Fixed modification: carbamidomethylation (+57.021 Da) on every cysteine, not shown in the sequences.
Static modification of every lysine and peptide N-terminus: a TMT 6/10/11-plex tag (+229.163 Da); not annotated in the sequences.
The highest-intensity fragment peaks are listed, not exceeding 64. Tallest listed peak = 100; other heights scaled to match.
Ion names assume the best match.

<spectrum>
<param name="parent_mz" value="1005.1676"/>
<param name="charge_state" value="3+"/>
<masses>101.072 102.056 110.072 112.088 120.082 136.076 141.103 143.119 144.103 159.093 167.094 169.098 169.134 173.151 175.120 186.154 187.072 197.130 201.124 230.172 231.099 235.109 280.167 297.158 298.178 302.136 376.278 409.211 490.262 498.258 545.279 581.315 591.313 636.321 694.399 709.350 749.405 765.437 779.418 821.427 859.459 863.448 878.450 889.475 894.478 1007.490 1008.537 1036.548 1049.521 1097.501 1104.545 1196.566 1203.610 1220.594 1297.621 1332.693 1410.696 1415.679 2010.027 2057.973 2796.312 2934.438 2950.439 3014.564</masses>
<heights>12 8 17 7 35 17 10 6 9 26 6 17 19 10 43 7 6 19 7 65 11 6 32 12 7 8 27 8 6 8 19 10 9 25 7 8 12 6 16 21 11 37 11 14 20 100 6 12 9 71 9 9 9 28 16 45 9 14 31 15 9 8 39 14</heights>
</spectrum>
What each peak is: 101.072 -> imm Q; 102.056 -> imm E; 112.088 -> imm R-NH3; 120.082 -> imm F; 136.076 -> imm Y; 175.120 -> y(1)+; 230.172 -> whole tag; 280.167 -> internal PVT-H2O; 298.178 -> internal PVT; 302.136 -> internal TEA; 498.258 -> internal PVTEA; 545.279 -> b(3)+; 821.427 -> b(5)+; 878.450 -> b(6)+; 1007.490 -> b(7)+; 1097.501 -> y(9)+; 1104.545 -> b(8)+; 1196.566 -> y(10)+; 1203.610 -> b(9)+; 1297.621 -> y(11)+; 1410.696 -> y(12)+; 1415.679 -> b(11)-H2O+
Sequences that fit:
#1 AEDYLGEPVTEAVITVPAYFNDSQR: 90%
Formula: C132[13C]4H206N31[15N]O45
Mass error: -3.6 ppm
Intensity explained: 46%
Bond coverage: 11 of 24
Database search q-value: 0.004
Species: Cupriavidus necator
Measured neutral mass: 3012.481 Da
Residues whose order the peaks leave open: A1-D3, Y4-L5, T10-V13, P17-Q24

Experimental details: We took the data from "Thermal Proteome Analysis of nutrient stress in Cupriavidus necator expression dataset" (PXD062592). This sample is of Cupriavidus necator H16 origin. Conditions of this sample: strain: H16; material: cells. The digesting enzyme was trypsin. Source instrument: Q Exactive. These are deconvoluted peaks, so an ion of higher charge, the precursor included, can appear at its 1+ m/z.